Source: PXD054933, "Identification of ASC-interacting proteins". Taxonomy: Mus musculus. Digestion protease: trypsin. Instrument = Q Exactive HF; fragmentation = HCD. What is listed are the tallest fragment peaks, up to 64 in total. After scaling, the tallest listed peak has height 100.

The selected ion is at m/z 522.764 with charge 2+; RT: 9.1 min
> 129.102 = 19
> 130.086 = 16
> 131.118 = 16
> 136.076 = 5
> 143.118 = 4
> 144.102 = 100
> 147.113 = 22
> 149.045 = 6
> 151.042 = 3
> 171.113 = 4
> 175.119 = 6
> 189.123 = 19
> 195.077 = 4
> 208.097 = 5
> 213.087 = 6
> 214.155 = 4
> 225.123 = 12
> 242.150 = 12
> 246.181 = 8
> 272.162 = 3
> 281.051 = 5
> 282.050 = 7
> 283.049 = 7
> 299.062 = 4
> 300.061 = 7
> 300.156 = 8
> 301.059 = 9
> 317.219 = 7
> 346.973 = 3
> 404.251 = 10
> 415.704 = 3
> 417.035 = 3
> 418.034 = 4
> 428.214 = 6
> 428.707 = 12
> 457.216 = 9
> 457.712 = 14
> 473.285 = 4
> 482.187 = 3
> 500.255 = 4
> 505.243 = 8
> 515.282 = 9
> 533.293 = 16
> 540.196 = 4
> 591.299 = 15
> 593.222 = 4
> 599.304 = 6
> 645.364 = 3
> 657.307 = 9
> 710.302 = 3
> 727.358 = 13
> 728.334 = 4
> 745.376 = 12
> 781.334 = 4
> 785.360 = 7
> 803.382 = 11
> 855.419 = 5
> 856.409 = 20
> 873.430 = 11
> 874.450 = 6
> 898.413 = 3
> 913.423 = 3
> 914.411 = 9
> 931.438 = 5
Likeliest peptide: IGGELEEQAV
Conf.: likely
Interpreted peaks: 143.118 -> a2; 171.113 -> b2; 189.123 -> y2; 300.156 -> y3-NH3; 428.214 -> y4-H2O; 599.304 -> b6; 856.409 -> b8; 913.423 -> y9-H2O; 914.411 -> y9-NH3; 931.438 -> y9